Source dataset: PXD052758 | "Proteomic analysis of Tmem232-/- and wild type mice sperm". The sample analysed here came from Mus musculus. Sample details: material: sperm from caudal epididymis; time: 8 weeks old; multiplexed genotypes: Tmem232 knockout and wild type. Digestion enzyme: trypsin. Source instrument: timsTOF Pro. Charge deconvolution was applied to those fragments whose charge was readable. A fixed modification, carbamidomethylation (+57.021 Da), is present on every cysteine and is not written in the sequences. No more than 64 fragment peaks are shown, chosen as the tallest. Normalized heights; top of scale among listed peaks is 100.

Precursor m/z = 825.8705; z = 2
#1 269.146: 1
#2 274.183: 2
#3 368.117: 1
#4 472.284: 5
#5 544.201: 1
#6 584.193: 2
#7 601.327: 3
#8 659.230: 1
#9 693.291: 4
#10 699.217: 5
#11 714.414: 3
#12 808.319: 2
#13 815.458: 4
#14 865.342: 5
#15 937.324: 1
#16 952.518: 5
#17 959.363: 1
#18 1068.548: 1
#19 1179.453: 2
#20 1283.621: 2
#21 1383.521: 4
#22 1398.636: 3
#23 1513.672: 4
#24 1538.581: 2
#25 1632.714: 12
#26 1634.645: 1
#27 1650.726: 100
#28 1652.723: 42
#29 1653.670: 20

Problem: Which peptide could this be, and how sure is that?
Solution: HDDSEDHTIEPLSR
Confidence in the match: 99%

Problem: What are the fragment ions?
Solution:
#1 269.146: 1 ?
#2 274.183: 2 ?
#3 368.117: 1 b(3)
#4 472.284: 5 y(4)
#5 544.201: 1 ?
#6 584.193: 2 b(5)
#7 601.327: 3 y(5)
#8 659.230: 1 ?
#9 693.291: 4 ?
#10 699.217: 5 b(6)
#11 714.414: 3 y(6)
#12 808.319: 2 ?
#13 815.458: 4 y(7)
#14 865.342: 5 ?
#15 937.324: 1 b(8)
#16 952.518: 5 y(8)
#17 959.363: 1 ?
#18 1068.548: 1 ?
#19 1179.453: 2 b(10)
#20 1283.621: 2 y(11)
#21 1383.521: 4 ?
#22 1398.636: 3 y(12)
#23 1513.672: 4 y(13)
#24 1538.581: 2 ?
#25 1632.714: 12 ?
#26 1634.645: 1 ?
#27 1650.726: 100 p
#28 1652.723: 42 ?
#29 1653.670: 20 ?

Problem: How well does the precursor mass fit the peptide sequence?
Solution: The theoretical m/z is 825.8713, which gives an error of -1.0 ppm.

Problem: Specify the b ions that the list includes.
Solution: b3, b5, b6, b8 and b10.

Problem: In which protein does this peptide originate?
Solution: Zinc finger protein 185 (Zfp185, G5E8W8), residues 45 to 58.

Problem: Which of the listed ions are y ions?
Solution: y4, y5, y6, y7, y8, y11, y12 and y13.